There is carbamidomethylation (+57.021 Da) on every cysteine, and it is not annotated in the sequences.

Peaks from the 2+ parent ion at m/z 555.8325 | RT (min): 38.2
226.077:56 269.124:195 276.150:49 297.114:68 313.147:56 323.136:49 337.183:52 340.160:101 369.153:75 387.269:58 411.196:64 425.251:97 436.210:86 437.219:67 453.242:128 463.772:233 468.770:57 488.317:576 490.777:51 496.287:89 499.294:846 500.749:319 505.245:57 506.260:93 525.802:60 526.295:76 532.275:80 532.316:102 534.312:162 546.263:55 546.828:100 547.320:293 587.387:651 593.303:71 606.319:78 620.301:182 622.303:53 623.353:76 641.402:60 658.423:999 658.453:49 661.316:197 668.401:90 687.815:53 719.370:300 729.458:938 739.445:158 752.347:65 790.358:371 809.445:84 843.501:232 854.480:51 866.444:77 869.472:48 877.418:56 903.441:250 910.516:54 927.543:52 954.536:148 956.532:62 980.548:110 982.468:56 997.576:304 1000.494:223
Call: LAT[Dehydrated]NAAVTVLR
Conf.: 0.90
Modified residues: dehydration on T3
Elemental formula: C49H87N15O14
Calculated monoisotopic mass: 1109.6557 Da
Intensity explained: 58%
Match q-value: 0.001
From protein: T-complex protein 1 subunit theta (CCT8, P50990)
Taxon: Homo sapiens
Observed mass: 1109.650 Da
Order taken from the database: V9-R11
Marked peaks: 269.124: internal AT[Dehydrated]N, 340.160: internal AT[Dehydrated]NA, 387.269: y3, 425.251: a5, 453.242: b5, 463.772: y9++, 488.317: y4, 490.777: y10-NH3++, 499.294: y10++, 546.828: prec-H2O++, 547.320: prec-NH3++, 587.387: y5, 606.319: b7-NH3, 623.353: b7, 641.402: y6-NH3, 658.423: y6, 729.458: y7, 843.501: y8, 980.548: y10-NH3, 997.576: y10

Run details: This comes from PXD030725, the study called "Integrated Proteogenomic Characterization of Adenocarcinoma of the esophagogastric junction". The material is from Homo sapiens. Experimental condition: material: esophagogastric junction tissue. enzyme=trypsin. The mass spectrometer used for acquisition was autoflex.